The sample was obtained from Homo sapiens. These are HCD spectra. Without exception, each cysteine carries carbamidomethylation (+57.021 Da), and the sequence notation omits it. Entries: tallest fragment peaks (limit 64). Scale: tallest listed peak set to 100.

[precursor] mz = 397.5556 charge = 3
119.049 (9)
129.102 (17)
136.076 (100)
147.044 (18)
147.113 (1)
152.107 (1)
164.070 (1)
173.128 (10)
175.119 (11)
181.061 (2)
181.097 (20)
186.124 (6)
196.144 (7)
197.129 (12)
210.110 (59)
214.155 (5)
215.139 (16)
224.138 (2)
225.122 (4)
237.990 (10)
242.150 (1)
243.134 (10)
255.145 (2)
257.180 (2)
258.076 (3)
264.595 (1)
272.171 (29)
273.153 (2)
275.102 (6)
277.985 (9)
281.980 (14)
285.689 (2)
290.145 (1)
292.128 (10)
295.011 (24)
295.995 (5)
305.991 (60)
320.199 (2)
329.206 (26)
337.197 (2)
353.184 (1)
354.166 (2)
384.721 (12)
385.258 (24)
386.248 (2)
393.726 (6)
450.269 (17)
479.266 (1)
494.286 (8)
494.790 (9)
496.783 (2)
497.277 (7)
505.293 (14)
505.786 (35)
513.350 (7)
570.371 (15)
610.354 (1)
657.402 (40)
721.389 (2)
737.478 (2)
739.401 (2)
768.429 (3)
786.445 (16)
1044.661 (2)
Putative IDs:
1. YQLESGKLPR (99%)
Mods: none
Monoisotopic mass: 1189.6455 Da
Precursor error: -0.5 ppm
Intensity explained: 56%
Bonds covered: 8 of 9
Protein match: TBC1 domain family member 7 (TBC1D7, Q9P0N9)
Residues: 112-121
Protein's organism: Homo sapiens
Neutral mass: 1189.645 Da
Peak identities: 136.076 = Y immonium, 175.119 = y1, 186.124 = int GK, 214.155 = int QL-CO, 215.139 = int LE-CO, 225.122 = int LE-H2O, 242.150 = int QL, 243.134 = int LE, 255.145 = y2-NH3, 257.180 = y4²⁺, 272.171 = y2, 273.153 = int SGK, 275.102 = b2-NH3, 285.689 = y5²⁺, 292.128 = b2, 320.199 = y6-H2O²⁺, 329.206 = y6²⁺, 384.721 = y7-H2O²⁺, 385.258 = y3, 393.726 = y7²⁺, 450.269 = y8²⁺, 505.293 = y9-H2O²⁺, 505.786 = y9-NH3²⁺, 513.350 = y4, 570.371 = y5, 657.402 = y6, 768.429 = y7-H2O, 786.445 = y7